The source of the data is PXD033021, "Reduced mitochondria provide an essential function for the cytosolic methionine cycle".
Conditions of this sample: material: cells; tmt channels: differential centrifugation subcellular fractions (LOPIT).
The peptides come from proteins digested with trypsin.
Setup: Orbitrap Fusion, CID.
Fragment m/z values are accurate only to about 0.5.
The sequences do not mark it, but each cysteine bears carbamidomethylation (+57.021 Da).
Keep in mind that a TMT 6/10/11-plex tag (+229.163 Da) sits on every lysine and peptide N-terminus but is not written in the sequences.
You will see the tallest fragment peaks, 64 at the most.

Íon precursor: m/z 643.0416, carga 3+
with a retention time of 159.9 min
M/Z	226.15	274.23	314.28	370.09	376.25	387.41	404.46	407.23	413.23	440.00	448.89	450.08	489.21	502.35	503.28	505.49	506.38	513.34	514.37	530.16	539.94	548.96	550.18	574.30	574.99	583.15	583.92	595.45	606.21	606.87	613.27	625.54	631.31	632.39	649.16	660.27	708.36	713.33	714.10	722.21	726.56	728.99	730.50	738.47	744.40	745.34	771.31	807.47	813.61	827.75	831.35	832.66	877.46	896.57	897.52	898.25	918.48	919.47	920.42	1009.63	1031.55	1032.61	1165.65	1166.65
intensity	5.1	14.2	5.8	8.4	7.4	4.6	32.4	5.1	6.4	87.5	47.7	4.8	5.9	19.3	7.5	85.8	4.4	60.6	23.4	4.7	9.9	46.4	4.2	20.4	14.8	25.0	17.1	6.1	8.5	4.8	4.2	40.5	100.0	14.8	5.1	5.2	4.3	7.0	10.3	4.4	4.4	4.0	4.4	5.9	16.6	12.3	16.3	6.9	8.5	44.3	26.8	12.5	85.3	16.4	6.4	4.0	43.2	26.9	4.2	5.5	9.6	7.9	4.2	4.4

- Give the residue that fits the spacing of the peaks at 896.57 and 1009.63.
  With a residue mass of 113.08, leucine or isoleucine (L/I) matches the gap of 113.06.

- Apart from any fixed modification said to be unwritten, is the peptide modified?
  No, none to report.

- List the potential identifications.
  LGIPQSALSSLEDLVR
Match probability: 0.99

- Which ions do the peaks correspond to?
  y2	274.23
y3	387.41
y4	502.35
y5	631.31
y6	744.40
y7	831.35
y8	918.48
y9	1031.55
y11²⁺	595.45
b3	513.34
b5	738.47
b7	896.57
b7²⁺	448.89
b8	1009.63
b8²⁺	505.49
b9²⁺	548.96
b12²⁺	713.33
b13²⁺	771.31
b14²⁺	827.75
b15²⁺	877.46
y5-H2O	613.27
b6-H2O	807.47
b9-H2O²⁺	539.94
b10-H2O	1165.65
b10-NH3	1166.65
y4 iso1	503.28
b3 iso1	514.37
y5 iso1	632.39
b7 iso1	897.52
y8 iso1	919.47
y9 iso1	1032.61

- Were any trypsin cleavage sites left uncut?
  Zero missed sites.